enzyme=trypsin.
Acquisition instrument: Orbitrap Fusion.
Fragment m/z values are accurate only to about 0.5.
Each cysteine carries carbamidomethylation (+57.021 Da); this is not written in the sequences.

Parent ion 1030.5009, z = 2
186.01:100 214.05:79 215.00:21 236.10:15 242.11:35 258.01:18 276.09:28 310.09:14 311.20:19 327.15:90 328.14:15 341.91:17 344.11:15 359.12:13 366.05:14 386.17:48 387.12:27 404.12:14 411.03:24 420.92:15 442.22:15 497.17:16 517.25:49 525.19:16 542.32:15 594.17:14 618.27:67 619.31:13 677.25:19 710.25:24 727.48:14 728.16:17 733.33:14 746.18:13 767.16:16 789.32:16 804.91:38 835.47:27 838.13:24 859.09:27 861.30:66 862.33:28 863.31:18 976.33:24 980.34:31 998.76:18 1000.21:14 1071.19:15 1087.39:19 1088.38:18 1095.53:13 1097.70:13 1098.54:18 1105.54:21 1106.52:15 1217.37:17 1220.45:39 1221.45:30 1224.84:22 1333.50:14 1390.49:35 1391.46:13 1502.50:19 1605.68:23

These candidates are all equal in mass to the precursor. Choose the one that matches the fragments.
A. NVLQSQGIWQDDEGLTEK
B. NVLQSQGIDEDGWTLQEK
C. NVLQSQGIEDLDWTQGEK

Option B: NVLQSQGIDEDGWTLQEK.

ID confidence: secure
Annotation: y2 +EK = 276.09; y3 +Q = 404.12; y4 +L = 517.25; y5 +T = 618.27; y7 +GW = 861.30; y8 +D = 976.33; y9 +E = 1105.54; y10 +D = 1220.45; y11 +I = 1333.50; y12 +G = 1390.49; y14 +SQ = 1605.68; b2 +NV = 214.05; b3 +L = 327.15; b5 +QS = 542.32; y2-H2O = 258.01; y3-H2O = 386.17; b3-NH3 = 310.09; b5-NH3 = 525.19; b7-NH3 = 710.25; a2 = 186.01; y5+i = 619.31; y7+i = 862.33; y9+i = 1106.52; y10+i = 1221.45; y12+i = 1391.46